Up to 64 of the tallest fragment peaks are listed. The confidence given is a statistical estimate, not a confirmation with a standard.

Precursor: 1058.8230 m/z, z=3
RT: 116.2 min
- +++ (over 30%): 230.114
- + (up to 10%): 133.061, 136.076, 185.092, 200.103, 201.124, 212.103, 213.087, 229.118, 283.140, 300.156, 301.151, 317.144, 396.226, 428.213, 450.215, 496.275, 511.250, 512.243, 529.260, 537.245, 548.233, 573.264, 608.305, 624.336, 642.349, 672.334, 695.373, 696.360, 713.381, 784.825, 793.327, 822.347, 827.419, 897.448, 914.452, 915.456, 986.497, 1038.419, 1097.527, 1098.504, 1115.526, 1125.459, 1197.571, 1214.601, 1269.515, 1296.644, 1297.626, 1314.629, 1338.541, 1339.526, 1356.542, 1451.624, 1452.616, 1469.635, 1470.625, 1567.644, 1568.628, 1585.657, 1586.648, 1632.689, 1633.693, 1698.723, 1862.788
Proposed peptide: DIAQTLANSSNVVYLPSQHSGGGNSESSGSPN
Reliability: high
Formula: C130H204N40O53 | Monoisotopic mass: 3173.4497 Da | Neutral mass: 3173.447 Da | Cleavage: one end was not made by the enzyme | Order taken from the database: D1-I2, S10-N11, V13-Y14, P16-E26, S27-G29
Assigned peaks: {"y1": 133.06, "imm Y": 136.08, "internal PS": 185.09, "internal AQ": 200.10, "a2": 201.12, "y2-H2O": 212.10, "y2-NH3": 213.09, "b2": 229.12, "y2": 230.11, "internal AQT-H2O": 283.14, "b3": 300.16, "internal AQT": 301.15, "y3": 317.14, "b4": 428.21, "b5-H2O": 511.25, "b5-NH3": 512.24, "b5": 529.26, "internal PSQHS": 537.25, "y6": 548.23, "b6-H2O": 624.34, "b6": 642.35, "b7-H2O": 695.37, "b7-NH3": 696.36, "b7": 713.38, "y17-NH3++": 784.83, "y17++": 793.33, "b8": 827.42, "b9-NH3": 897.45, "b9": 914.45, "b11-H2O": 1097.53, "b11-NH3": 1098.50, "b11": 1115.53, "b12-NH3": 1197.57, "b12": 1214.60, "b13-NH3": 1296.64, "y17-H2O": 1567.64, "y17-NH3": 1568.63, "y17": 1585.66, "y17 isotope": 1586.65, "y18": 1698.72}

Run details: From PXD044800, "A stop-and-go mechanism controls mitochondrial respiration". This one is from Saccharomyces cerevisiae. Sample conditions: material: mitochondria. The digestion used trypsin. MS used: Orbitrap Exploris 480.